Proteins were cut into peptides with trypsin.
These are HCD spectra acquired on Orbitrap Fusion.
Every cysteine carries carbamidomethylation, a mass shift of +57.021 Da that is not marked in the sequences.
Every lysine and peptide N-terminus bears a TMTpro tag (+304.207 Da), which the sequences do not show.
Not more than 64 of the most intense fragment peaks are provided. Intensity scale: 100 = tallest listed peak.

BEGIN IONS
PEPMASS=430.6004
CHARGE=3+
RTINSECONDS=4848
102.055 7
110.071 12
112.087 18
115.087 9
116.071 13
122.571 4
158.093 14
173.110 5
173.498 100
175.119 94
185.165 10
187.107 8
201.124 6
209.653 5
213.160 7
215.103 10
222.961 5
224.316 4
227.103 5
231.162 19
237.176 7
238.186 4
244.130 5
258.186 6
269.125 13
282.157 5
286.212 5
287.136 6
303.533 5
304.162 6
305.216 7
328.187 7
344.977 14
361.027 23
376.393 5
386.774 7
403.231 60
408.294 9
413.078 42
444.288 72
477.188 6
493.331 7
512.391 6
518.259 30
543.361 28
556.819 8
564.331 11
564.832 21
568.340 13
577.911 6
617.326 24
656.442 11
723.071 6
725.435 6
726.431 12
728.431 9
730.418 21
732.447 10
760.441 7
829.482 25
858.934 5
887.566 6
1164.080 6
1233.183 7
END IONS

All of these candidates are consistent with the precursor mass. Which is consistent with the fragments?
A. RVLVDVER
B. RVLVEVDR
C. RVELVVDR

Final answer: A, RVLVDVER. Compare the matched b and y ions: 11 for A, 7 for B and 4 for C.

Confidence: 0.99
Assigned peaks: y1 = 175.119; y2 = 304.162; y3 = 403.231; y4 = 518.259; y5 = 617.326; y6 = 730.418; y7 = 829.482; b1++ = 231.162; b4++ = 386.774; b5 = 887.566; b5++ = 444.288; y1-NH3 = 158.093; y2-NH3 = 287.136; b2-NH3 = 543.361; b3-NH3 = 656.442; int. VL-CO = 185.165; int. VD-CO = 187.107; int. VL = 213.160; int. VD = 215.103; int. LVD = 328.187; imm. E = 102.055; imm. R-NH3 = 112.087; cleaved tag = 305.216